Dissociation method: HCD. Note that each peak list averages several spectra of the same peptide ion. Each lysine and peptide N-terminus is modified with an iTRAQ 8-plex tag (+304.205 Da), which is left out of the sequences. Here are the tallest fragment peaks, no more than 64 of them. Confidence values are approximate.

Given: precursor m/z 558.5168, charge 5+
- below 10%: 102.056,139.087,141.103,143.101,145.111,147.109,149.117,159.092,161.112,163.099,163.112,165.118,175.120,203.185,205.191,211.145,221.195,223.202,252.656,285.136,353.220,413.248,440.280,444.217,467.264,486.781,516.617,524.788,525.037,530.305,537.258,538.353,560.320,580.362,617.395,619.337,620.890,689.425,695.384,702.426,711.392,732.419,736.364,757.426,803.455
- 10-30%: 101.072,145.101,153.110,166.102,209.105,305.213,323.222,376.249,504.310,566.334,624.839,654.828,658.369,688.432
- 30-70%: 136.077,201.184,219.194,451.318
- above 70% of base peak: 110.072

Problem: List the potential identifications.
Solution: AQIAHFFEHYKDLEK (confident)

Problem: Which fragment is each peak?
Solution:
m/z 101.072: Q immonium
m/z 102.056: E immonium
m/z 110.072: H immonium
m/z 136.077: Y immonium
m/z 209.105: internal AH
m/z 285.136: internal HF
m/z 305.213: cleaved tag
m/z 376.249: b1
m/z 413.248: b5++
m/z 451.318: y1
m/z 486.781: b6++
m/z 504.310: b2
m/z 560.320: b7++
m/z 580.362: y2
m/z 617.395: b3
m/z 620.890: y5++
m/z 624.839: b8++
m/z 688.432: b4
m/z 689.425: b4 iso1
m/z 702.426: y6++
m/z 711.392: internal YKD

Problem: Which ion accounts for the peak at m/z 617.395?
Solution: m/z 617.395 is labelled b3, which refers to the first 3 residues (AQI), charge 1+.

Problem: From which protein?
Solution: Inorganic pyrophosphatase (ppa, P0A7A9), residues 133 to 147.

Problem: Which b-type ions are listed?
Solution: b1, b2, b3, b4, b5, b6, b7 and b8.